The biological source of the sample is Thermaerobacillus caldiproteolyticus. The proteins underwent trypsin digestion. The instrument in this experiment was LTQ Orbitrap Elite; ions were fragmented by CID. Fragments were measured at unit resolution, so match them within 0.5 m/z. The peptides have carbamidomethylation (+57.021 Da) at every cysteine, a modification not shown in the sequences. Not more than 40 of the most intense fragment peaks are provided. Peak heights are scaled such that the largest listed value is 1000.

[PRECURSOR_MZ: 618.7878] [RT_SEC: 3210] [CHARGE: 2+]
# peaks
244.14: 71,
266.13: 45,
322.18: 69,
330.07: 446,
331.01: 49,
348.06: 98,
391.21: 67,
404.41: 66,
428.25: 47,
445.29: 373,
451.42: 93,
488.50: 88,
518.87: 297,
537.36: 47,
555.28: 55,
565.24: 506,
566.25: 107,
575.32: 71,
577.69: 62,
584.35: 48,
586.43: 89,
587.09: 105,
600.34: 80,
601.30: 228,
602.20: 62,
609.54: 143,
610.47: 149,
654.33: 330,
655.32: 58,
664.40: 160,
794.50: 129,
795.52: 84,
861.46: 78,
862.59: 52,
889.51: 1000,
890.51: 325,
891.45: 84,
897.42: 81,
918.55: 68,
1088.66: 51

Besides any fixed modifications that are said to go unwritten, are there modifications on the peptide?
Yes, the peptide has oxidation on M3.

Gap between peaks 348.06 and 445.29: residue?
Between the peaks lies a gap of 97.23, matching proline (P), for which the residue mass is 97.05.

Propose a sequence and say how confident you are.
EAM(+15.99)PQVNEFR - 0.99

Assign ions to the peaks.
ion	m/z
y7	889.51
y4	565.24
b3-H2O	330.07
b4	445.29
b6-H2O	654.33
y7 M+1	890.51
y8^2	518.87
y5	664.40
y4 M+1	566.25
b3	348.06
y3	451.42
b8-H2O	897.42
y2	322.18
b5-H2O	555.28
b4-NH3	428.25

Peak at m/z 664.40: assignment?
m/z 664.40, ion y5, the last 5 residues (VNEFR), charge 1+.

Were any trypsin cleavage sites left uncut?
There are none.